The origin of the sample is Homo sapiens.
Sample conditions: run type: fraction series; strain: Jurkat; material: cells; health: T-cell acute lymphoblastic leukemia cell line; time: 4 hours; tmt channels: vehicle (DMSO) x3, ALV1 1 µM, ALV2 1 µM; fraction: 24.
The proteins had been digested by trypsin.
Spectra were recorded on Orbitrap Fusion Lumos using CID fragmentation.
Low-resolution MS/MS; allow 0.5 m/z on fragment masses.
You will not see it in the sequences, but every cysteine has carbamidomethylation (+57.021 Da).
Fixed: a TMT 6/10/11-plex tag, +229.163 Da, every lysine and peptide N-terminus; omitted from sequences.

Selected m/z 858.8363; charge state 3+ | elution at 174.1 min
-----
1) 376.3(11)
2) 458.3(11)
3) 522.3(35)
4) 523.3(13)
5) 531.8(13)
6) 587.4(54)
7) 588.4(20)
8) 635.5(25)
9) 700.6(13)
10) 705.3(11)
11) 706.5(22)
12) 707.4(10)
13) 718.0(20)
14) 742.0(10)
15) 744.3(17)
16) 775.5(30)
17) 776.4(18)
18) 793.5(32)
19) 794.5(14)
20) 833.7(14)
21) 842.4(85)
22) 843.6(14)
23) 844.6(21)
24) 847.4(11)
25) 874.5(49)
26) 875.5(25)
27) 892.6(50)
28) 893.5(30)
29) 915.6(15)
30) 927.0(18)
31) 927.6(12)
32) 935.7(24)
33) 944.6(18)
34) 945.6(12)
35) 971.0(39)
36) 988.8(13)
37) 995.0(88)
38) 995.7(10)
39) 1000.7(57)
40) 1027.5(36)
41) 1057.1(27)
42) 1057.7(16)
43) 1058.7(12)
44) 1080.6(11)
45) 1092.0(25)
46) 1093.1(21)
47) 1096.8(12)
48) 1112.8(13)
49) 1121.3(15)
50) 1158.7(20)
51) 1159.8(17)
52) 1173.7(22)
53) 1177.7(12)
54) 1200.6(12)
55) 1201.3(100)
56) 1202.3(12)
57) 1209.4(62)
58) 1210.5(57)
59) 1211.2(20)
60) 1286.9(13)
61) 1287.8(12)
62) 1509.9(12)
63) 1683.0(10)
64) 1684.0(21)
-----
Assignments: b14 2+ = 995.0 | y13 2+ = 842.4 | y5 = 587.4 | b6 = 892.6 | b6-H2O = 874.5 | y16 2+ = 971.0 | y17 2+ = 1027.5 | b2 = 522.3 | b5 = 793.5 | b5-H2O = 775.5 | b6 13C = 893.5 | y18 2+ = 1092.0 | b6-H2O 13C = 875.5 | b3 = 635.5 | b4 = 706.5 | y8 = 1158.7 | y6 = 944.6 | b5-H2O 13C = 776.4 | y8 13C = 1159.8 | y11 2+ = 744.3 | y7 = 1057.7 | b5 13C = 794.5 | y9 = 1286.9 | y10 2+ = 700.6 | b2 13C = 523.3 | y7 13C = 1058.7 | y6 13C = 945.6 | b18 2+ = 1200.6 | y6-NH3 = 927.6 | y9 13C = 1287.8 | b4 13C = 707.4 | y13 = 1683.0
Sequence: YEIASVPVSLQTLKPVTDR
Certainty: confident, 99%
Competing matches: none
Error: +1.4 ppm | Intensity explained: 55% | Taxon: Homo sapiens | Stretches of unproven order: P7-V8, P15-D18